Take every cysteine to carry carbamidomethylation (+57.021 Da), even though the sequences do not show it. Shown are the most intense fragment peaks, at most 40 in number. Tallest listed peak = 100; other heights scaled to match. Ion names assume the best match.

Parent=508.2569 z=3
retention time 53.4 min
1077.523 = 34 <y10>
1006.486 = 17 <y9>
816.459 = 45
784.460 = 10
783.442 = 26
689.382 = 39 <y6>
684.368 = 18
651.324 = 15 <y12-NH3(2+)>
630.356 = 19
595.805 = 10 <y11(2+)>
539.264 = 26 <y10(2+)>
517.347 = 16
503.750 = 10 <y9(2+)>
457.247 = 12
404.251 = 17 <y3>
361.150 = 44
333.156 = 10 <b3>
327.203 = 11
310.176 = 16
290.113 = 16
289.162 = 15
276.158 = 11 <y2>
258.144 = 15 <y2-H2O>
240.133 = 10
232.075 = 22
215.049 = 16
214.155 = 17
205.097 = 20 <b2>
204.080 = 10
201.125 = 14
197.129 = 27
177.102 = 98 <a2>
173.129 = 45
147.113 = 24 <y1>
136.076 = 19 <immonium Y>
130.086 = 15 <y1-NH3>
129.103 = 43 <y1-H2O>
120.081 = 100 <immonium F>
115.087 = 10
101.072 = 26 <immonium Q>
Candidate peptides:
- GFQIAN[-17.0265]GYGDLKEK (likely)

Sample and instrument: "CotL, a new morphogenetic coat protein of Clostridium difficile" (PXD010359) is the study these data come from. Species of origin: Clostridioides difficile 630. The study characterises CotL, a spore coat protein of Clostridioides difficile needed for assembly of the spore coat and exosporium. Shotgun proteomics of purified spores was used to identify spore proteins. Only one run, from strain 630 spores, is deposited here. Experimental condition: strain: 630; material: spores; extract: total spore proteins, urea 8 M. Proteins were proteolysed with trypsin. Tandem mass spectra were obtained on Q Exactive HF by means of HCD fragmentation.